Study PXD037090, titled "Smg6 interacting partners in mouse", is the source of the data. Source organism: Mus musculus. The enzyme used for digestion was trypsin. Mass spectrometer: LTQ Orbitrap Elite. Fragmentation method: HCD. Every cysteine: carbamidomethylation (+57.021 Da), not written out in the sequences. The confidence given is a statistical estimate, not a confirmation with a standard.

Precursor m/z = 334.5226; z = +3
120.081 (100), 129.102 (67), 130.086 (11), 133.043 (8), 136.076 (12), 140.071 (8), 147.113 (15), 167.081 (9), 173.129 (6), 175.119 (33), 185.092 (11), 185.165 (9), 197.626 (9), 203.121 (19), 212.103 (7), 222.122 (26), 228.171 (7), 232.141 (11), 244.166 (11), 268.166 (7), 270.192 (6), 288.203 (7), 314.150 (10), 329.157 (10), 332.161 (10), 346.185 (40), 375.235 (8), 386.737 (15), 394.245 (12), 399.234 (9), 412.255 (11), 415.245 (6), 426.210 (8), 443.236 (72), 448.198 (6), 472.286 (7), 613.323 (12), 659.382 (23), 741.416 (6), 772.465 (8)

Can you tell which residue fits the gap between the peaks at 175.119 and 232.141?
The two peaks differ by 57.022; this matches glycine (G), residue mass 57.021.

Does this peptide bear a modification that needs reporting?
Negative.

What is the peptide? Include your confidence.
KVPSFPNGR (99%)

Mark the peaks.
175.119 y1
232.141 y2
346.185 y3
443.236 y4
222.122 y4++
228.171 b2
412.255 b4
329.157 y3-NH3
426.210 y4-NH3
394.245 b4-H2O
197.626 b4-H2O++
167.081 PS-H2O internal
185.092 PS internal
212.103 PN internal
314.150 PSF-H2O internal
332.161 PSF internal
120.081 immonium F

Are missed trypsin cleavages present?
Missed cleavages: 1; C-terminal to K1.

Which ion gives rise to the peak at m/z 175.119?
You are looking at y1 at m/z 175.119, which corresponds to the last residue (R), charge 1+.

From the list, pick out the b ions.
b2 and b4.

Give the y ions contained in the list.
y1, y2, y3 and y4.